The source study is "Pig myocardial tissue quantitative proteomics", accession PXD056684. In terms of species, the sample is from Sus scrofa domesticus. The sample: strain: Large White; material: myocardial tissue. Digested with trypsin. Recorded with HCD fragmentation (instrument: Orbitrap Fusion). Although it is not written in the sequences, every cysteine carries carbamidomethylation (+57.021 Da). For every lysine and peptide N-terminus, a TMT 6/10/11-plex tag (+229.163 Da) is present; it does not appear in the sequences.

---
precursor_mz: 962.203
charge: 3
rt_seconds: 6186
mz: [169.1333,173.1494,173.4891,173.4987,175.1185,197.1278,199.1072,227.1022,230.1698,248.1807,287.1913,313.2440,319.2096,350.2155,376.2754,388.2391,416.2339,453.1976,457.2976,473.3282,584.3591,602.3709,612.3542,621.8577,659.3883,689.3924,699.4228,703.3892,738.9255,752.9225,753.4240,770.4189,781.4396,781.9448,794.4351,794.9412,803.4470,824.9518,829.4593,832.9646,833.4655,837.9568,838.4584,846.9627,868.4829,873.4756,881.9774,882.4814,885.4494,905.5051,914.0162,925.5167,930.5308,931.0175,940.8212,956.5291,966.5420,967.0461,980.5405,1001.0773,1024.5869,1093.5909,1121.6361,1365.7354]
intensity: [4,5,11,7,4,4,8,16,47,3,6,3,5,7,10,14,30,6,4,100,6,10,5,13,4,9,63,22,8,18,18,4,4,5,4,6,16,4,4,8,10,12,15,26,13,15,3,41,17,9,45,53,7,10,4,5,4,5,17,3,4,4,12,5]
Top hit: GEPVSADKYVTSAPVPEPEPK - 0.99
Formula: C122[13C]12H213N26[15N]3O40
Matched intensity: 76%
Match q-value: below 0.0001
Peaks accounted for: 473.3282 = y2 | 699.4228 = y4 | 925.5167 = y6 | 230.1698 = whole tag | 882.4814 = b13++ | 416.2339 = b2 | 846.9627 = b12++ | 703.3892 = b9++ | 753.4240 = b10++ 13C | 752.9225 = b10++ | 885.4494 = b7 | 980.5405 = b15++ | 227.1022 = EP internal | 803.4470 = b11++ | 873.4756 = b13-H2O++ | 838.4584 = b12-H2O++ 13C | 388.2391 = a2 | 621.8577 = b8++ | 1121.6361 = y8 | 837.9568 = b12-H2O++ | 602.3709 = y3 | 376.2754 = y1 | 199.1072 = EP-CO internal | 350.2155 = y4++ | 584.3591 = y3-H2O | 794.9412 = b11-NH3++ | 287.1913 = b1 | 453.1976 = PEPE internal | 612.3542 = b4 | 956.5291 = precursor-NH3+++ | 1093.5909 = b17++ | 169.1333 = PV-CO internal | 794.4351 = b11-H2O++ | 1024.5869 = y7 | 197.1278 = PV internal | 770.4189 = b6